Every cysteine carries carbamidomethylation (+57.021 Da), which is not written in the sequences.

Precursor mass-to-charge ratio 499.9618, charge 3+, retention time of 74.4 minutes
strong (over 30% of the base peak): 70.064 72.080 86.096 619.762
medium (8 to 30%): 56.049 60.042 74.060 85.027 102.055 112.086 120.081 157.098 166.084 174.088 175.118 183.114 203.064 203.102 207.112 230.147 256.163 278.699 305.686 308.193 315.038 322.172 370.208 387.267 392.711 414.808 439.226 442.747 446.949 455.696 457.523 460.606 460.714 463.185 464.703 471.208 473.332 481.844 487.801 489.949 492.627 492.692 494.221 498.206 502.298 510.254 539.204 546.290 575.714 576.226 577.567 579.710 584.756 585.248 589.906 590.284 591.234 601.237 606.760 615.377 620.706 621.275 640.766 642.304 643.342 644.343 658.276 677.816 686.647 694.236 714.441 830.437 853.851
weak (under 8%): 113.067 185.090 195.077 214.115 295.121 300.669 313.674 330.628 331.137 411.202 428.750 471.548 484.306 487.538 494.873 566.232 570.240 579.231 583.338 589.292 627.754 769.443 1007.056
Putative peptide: TQKLPSEVLDLVR
Assignment confidence: high
Competing matches: -
Formula: C66H116N18O21
Error: +4.9 ppm
Cleavages seen: 5 of 12
Species: Haloferax mediterranei
Neutral mass: 1496.864 Da
Stretches of unproven order: T1-E7, L11-V12
Fragment annotation:
| m/z | ion |
|---|---|
| 70.06 | P immonium |
| 72.08 | V immonium |
| 74.06 | a1 |
| 86.10 | L/I immonium |
| 102.06 | E immonium |
| 112.09 | R-NH3 immonium |
| 175.12 | y1 |
| 308.19 | y5++ |
| 387.27 | y3 |
| 392.71 | b7++ |
| 502.30 | y4 |
| 615.38 | y5 |
| 714.44 | y6 |

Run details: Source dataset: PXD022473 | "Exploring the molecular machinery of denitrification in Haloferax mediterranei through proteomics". Species of origin: Haloferax mediterranei ATCC 33500. Conditions of this sample: strain: R-4 (ATCC 33500); material: membrane fraction (detergent micelles); genotype: wild type; treatment: anaerobic with 50 mM nitrate (denitrifying); time: 6 days anaerobic incubation; medium: 20% salt water with 0.5% yeast extract; extract: Triton X-100 solubilised membrane proteins; method: reversed-phase peptide LC, positive ESI QTOF, Auto MS/MS. Proteins were cut into peptides with trypsin. Note that fragmentation was by CID.